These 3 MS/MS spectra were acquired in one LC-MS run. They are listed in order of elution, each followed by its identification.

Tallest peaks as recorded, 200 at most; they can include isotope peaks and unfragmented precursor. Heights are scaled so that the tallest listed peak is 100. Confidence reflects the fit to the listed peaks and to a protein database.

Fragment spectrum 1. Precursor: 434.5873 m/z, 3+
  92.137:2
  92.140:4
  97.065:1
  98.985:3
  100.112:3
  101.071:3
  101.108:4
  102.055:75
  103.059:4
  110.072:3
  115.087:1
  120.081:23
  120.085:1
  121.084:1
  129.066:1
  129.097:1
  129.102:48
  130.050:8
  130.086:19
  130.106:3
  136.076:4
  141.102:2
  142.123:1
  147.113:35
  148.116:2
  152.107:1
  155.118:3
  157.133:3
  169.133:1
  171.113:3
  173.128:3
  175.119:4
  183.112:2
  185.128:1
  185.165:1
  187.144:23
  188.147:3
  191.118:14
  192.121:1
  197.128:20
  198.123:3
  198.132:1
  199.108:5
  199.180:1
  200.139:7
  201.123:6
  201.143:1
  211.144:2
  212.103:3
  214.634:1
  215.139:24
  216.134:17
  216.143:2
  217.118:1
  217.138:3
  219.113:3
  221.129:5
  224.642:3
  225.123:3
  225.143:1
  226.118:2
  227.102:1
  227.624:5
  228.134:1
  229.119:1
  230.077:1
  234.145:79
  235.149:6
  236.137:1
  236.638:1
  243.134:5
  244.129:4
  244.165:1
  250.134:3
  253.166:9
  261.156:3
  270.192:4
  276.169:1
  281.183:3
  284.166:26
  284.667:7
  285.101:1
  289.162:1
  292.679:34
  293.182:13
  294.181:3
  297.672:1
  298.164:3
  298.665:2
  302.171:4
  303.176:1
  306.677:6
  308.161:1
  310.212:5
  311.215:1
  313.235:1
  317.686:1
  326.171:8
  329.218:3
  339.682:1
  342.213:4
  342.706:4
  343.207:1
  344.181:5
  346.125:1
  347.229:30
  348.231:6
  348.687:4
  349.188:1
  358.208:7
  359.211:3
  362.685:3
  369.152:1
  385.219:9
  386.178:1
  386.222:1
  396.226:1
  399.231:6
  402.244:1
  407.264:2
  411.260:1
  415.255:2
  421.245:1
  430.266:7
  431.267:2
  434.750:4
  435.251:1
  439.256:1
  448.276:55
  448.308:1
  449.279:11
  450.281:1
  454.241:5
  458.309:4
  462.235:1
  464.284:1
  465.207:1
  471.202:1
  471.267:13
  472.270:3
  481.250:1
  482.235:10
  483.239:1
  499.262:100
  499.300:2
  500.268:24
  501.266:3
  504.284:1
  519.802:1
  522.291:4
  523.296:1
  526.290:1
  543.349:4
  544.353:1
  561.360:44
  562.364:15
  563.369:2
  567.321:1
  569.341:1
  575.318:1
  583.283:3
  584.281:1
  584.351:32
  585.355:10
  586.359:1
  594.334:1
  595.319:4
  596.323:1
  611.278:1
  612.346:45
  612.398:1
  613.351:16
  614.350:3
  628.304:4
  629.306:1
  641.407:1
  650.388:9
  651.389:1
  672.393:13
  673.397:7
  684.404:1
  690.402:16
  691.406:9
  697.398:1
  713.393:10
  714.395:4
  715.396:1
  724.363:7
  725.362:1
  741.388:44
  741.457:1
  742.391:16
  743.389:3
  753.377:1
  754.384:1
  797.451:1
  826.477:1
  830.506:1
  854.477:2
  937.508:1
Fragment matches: 147.113 y1, 234.145 y2, 347.229 y3, 448.276 y4, 224.642 y4++, 561.360 y5, 281.183 y5++, 690.402 y6, 402.244 y7++, 270.192 b2, 385.219 b3, 499.262 b4, 250.134 b4++, 612.346 b5, 306.677 b5++, 741.388 b6, 854.477 b7, 129.102 y1-H2O, 130.086 y1-NH3, 216.134 y2-H2O, 217.118 y2-NH3, 329.218 y3-H2O, 430.266 y4-H2O, 543.349 y5-H2O, 672.393 y6-H2O, 253.166 b2-NH3, 481.250 b4-H2O, 482.235 b4-NH3, 594.334 b5-H2O, 595.319 b5-NH3, 297.672 b5-H2O++, 298.164 b5-NH3++, 724.363 b6-NH3, 362.685 b6-NH3++, 937.508 b8-H2O, 526.290 b9-NH3++, 471.267 a4, 584.351 a5, 713.393 a6, 826.477 a7, 173.128 internal LS-CO, 183.112 internal LS-H2O, 187.144 internal IT-CO, 197.128 internal IT-H2O, 200.139 internal NL-CO, 201.123 internal LS, 215.139 internal IT, 225.123 internal LE-H2O, 228.134 internal NL, 230.077 internal DN, 243.134 internal LE, 302.171 internal TLS, 326.171 internal EIT-H2O, 344.181 internal EIT, 386.178 internal RDN, 415.255 internal ITLS, 101.108 immonium K, 102.055 immonium E, 103.059 immonium E isotope, 130.106 y1-H2O isotope, 148.116 y1 isotope, 188.147 internal IT-CO isotope, 198.132 internal IT-H2O isotope, 201.143 internal NL-CO isotope, 216.143 internal IT isotope, 217.138 y2-H2O isotope, 225.143 y4++ isotope, 235.149 y2 isotope, 303.176 internal TLS isotope, 348.231 y3 isotope, 386.222 b3 isotope, 431.267 y4-H2O isotope, 449.279 y4 isotope, 450.281 y4 2nd isotope, 472.270 a4 isotope, 483.239 b4-NH3 isotope, 500.268 b4 isotope, 501.266 b4 2nd isotope, 544.353 y5-H2O isotope, 562.364 y5 isotope, 563.369 y5 2nd isotope, 585.355 a5 isotope, 586.359 a5 2nd isotope, 596.323 b5-NH3 isotope, 613.351 b5 isotope, 614.350 b5 2nd isotope, 673.397 y6-H2O isotope, 691.406 y6 isotope, 714.395 a6 isotope, 715.396 a6 2nd isotope, 725.362 b6-NH3 isotope, 742.391 b6 isotope, 743.389 b6 2nd isotope
Potential peptides: {"LRDNLEITLSK": "confident, 99%"}
Protein match: IMP dehydrogenase (Cthe_0681, A3DD87); Protein positions: 442-452; Measured neutral mass: 1300.740 Da

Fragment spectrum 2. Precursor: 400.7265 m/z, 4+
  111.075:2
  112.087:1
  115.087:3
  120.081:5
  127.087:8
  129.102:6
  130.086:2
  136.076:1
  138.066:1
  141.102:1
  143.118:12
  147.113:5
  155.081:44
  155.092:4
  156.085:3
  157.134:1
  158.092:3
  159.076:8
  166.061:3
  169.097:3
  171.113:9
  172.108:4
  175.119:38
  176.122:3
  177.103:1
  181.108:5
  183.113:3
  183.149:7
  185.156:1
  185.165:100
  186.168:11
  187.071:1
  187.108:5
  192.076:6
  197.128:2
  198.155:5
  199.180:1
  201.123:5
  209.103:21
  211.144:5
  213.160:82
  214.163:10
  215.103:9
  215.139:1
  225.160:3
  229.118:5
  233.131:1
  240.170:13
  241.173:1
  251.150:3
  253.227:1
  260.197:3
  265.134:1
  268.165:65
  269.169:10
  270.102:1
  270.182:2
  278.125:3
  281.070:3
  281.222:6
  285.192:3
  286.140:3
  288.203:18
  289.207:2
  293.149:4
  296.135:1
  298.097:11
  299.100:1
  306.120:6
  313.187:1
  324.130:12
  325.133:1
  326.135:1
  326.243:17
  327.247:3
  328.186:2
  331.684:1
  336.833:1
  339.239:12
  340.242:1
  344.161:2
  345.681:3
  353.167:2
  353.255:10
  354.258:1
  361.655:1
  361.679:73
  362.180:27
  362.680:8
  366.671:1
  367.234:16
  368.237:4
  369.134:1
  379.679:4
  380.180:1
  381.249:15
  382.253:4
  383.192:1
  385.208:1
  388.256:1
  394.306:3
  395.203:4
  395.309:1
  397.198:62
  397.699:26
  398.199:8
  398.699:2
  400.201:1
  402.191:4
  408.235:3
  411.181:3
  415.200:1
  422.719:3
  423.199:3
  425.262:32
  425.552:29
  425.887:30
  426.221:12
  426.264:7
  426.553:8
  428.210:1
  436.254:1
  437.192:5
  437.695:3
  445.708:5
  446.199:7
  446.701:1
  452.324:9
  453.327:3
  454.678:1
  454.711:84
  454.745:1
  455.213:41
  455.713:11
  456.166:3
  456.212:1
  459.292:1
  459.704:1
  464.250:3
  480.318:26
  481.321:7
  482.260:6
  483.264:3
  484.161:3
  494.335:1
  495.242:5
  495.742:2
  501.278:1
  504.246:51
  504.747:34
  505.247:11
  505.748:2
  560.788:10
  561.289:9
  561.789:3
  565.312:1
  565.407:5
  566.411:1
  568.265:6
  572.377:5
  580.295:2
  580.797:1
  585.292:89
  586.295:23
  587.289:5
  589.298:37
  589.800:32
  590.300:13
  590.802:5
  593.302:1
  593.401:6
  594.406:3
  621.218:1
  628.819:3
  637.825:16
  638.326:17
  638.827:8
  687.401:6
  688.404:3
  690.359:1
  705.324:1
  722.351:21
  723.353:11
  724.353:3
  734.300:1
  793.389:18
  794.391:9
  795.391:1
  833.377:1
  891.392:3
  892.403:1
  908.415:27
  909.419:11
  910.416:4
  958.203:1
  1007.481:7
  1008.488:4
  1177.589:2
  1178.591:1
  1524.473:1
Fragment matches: 175.119 y1, 288.203 y2, 425.262 y3, 585.292 y4, 293.149 y4++, 722.351 y5, 361.679 y5++, 793.389 y6, 397.198 y6++, 265.134 y6+++, 908.415 y7, 454.711 y7++, 1007.481 y8, 504.246 y8++, 560.788 y9++, 1177.589 y10, 589.298 y10++, 637.825 y11++, 425.552 y11+++, 213.160 b2, 326.243 b3, 480.318 b5, 593.401 b6, 158.092 y1-NH3, 408.235 y3-NH3, 568.265 y4-NH3, 705.324 y5-NH3, 353.167 y5-NH3++, 891.392 y7-NH3, 445.708 y7-H2O++, 446.199 y7-NH3++, 495.242 y8-H2O++, 580.295 y10-H2O++, 628.819 y11-H2O++, 185.165 a2, 452.324 a5, 565.407 a6, 127.087 internal PG-CO, 143.118 internal GL-CO, 155.081 internal PG, 159.076 internal DA-CO, 171.113 internal GL, 181.108 internal AH-CO, 183.149 internal LP-CO, 187.071 internal DA, 187.108 internal VD-CO, 209.103 internal AH, 211.144 internal LP, 215.103 internal VD, 251.150 internal HL, 268.165 internal LPG, 270.102 internal HC[Carbamidomethyl]-CO, 270.182 internal GLV, 286.140 internal VDA, 298.097 internal HC[Carbamidomethyl], 324.130 internal DAH, 328.186 internal LVD, 367.234 internal VLPG, 369.134 internal AHC[Carbamidomethyl], 381.249 internal LPGL, 385.208 internal GLVD, 411.181 internal C[Carbamidomethyl]HL, 423.199 internal VDAH, 482.260 internal PGLVD, 484.161 internal DAHC[Carbamidomethyl], 112.087 immonium R-NH3, 156.085 internal PG isotope, 176.122 y1 isotope, 186.168 a2 isotope, 214.163 b2 isotope, 269.169 internal LPG isotope, 289.207 y2 isotope, 299.100 internal HC[Carbamidomethyl] isotope, 325.133 internal DAH isotope, 327.247 b3 isotope, 362.180 y5++ isotope, 362.680 y5++ 2nd isotope, 368.237 internal VLPG isotope, 382.253 internal LPGL isotope, 397.699 y6++ isotope, 398.199 y6++ 2nd isotope, 398.699 y6++ 3rd isotope, 425.887 y11+++ isotope, 426.221 y11+++ 2nd isotope, 426.553 y11+++ 3rd isotope, 446.701 y7-NH3++ isotope, 453.327 a5 isotope, 455.213 y7++ isotope, 455.713 y7++ 2nd isotope, 456.212 y7++ 3rd isotope, 481.321 b5 isotope, 483.264 internal PGLVD isotope, 495.742 y8-H2O++ isotope, 504.747 y8++ isotope, 505.247 y8++ 2nd isotope, 505.748 y8++ 3rd isotope, 561.289 y9++ isotope, 561.789 y9++ 2nd isotope, 566.411 a6 isotope, 580.797 y10-H2O++ isotope, 586.295 y4 isotope, 589.800 y10++ isotope, 590.300 y10++ 2nd isotope, 590.802 y10++ 3rd isotope, 594.406 b6 isotope, 638.326 y11++ isotope, 638.827 y11++ 2nd isotope, 723.353 y5 isotope, 724.353 y5 2nd isotope, 794.391 y6 isotope, 795.391 y6 2nd isotope, 892.403 y7-NH3 isotope, 909.419 y7 isotope, 910.416 y7 2nd isotope, 1008.488 y8 isotope, 1178.591 y10 isotope
Potential peptides: {"LVLPGLVDAHC[Carbamidomethyl]HLR": "confident, 99%"}
Protein match: Dihydroorotase (pyrC, A3DE07); Protein positions: 49-62; Measured neutral mass: 1598.877 Da

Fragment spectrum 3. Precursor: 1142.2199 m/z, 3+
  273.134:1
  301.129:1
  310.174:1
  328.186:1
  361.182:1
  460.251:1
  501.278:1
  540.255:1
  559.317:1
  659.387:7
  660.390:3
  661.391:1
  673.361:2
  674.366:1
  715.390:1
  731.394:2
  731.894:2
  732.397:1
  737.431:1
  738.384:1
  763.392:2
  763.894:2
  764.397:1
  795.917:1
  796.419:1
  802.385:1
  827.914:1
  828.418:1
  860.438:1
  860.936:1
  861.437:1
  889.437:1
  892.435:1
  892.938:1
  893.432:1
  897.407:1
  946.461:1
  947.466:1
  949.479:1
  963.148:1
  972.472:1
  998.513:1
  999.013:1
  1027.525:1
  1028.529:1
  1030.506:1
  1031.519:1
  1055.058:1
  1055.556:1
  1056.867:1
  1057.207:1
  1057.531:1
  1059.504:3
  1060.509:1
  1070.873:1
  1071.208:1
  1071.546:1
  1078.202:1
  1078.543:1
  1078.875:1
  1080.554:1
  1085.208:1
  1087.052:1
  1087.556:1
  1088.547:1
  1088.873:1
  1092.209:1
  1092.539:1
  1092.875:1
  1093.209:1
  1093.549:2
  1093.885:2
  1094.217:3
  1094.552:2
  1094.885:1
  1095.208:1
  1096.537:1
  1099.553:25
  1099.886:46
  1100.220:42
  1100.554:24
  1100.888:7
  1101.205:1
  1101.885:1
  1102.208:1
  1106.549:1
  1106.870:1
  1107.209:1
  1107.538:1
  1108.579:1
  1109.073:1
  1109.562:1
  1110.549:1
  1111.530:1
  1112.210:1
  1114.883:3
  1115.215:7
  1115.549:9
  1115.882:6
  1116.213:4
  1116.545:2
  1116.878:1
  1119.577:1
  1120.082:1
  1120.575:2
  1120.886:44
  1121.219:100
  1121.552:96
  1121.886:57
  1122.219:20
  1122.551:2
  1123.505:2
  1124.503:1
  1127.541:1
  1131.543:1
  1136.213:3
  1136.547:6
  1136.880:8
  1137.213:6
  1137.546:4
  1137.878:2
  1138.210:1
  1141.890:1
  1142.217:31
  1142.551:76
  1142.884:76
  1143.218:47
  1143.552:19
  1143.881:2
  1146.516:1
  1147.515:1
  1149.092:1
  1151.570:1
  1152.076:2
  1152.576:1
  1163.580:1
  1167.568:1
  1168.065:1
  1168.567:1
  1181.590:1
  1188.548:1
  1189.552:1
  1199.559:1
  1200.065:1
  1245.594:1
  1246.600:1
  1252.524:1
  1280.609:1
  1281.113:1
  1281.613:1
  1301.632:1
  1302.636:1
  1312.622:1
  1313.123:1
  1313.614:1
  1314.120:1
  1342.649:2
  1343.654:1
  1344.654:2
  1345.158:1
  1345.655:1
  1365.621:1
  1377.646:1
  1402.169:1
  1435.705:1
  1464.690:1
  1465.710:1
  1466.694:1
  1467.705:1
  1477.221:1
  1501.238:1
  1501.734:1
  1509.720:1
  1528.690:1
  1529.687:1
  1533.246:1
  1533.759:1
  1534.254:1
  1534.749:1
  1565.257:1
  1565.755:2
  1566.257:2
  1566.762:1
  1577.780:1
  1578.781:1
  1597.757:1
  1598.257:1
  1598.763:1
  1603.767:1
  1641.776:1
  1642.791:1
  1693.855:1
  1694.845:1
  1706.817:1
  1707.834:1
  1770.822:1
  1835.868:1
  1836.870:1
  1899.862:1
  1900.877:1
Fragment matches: 361.182 y3, 460.251 y4, 559.317 y5, 673.361 y6, 889.437 y8, 1123.505 y10, 1365.621 y12, 1528.690 y13, 1641.776 y14, 1770.822 y15, 1899.862 y16, 1199.559 y20++, 1312.622 y22++, 328.186 b3, 1027.525 b9, 763.392 b13++, 827.914 b14++, 892.435 b15++, 1030.506 b17++, 1087.052 b18++, 1151.570 b19++, 972.472 y9-CH4SO, 1059.504 y10-CH4SO, 1188.548 y11-CH4SO, 1301.632 y12-CH4SO, 1464.690 y13-CH4SO, 1577.780 y14-CH4SO, 1706.817 y15-CH4SO, 1835.868 y16-CH4SO, 1167.568 y20-CH4SO++, 1280.609 y22-CH4SO++, 310.174 b3-H2O, 737.431 b7-CH4SO, 1120.886 parent-CH4SO+++, 1136.213 parent-H2O+++, 1142.217 parent+++, 674.366 y6 isotope, 763.894 b13++ isotope, 764.397 b13++ 2nd isotope, 828.418 b14++ isotope, 892.938 b15++ isotope, 893.432 b15++ 2nd isotope, 1028.529 b9 isotope, 1060.509 y10-CH4SO isotope, 1087.556 b18++ isotope, 1121.219 parent-CH4SO+++ isotope, 1121.552 parent-CH4SO+++ 2nd isotope, 1121.886 parent-CH4SO+++ 3rd isotope, 1124.503 y10 isotope, 1136.547 parent-H2O+++ isotope, 1136.880 parent-H2O+++ 2nd isotope, 1137.213 parent-H2O+++ 3rd isotope, 1142.551 parent+++ isotope, 1142.884 parent+++ 2nd isotope, 1143.218 parent+++ 3rd isotope, 1152.076 b19++ isotope, 1152.576 b19++ 2nd isotope, 1168.065 y20-CH4SO++ isotope, 1168.567 y20-CH4SO++ 2nd isotope, 1189.552 y11-CH4SO isotope, 1200.065 y20++ isotope, 1281.113 y22-CH4SO++ isotope, 1281.613 y22-CH4SO++ 2nd isotope, 1302.636 y12-CH4SO isotope, 1313.123 y22++ isotope, 1313.614 y22++ 2nd isotope, 1314.120 y22++ 3rd isotope, 1529.687 y13 isotope, 1578.781 y14-CH4SO isotope, 1642.791 y14 isotope, 1707.834 y15-CH4SO isotope, 1836.870 y16-CH4SO isotope, 1900.877 y16 isotope
Potential peptides: {"EVVM[Oxidation]GIRPENIRDEEIYLESM[Oxidation]SENVVEGR": "probable, 90%"}
Protein match: ABC transporter related protein (Cthe_1862, A3DGK4); Protein positions: 282-310; Measured neutral mass: 3423.638 Da

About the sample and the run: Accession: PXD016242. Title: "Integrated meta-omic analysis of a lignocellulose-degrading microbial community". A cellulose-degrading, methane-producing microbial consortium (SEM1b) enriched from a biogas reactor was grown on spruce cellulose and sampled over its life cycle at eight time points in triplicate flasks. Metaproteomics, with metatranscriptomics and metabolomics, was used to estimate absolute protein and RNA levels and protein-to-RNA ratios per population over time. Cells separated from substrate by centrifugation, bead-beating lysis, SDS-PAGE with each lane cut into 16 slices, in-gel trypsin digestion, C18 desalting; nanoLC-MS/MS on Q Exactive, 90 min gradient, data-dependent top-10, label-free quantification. Sample conditions: organism: SEM1b microbial consortium (Ruminiclostridium thermocellum, Coprothermobacter proteolyticus, Methanothermobacter thermautotrophicus and others); material: cells from culture; medium: spruce cellulose medium; time: 23 h. Enzyme used for proteolysis: trypsin. Instrument: Q Exactive, HCD.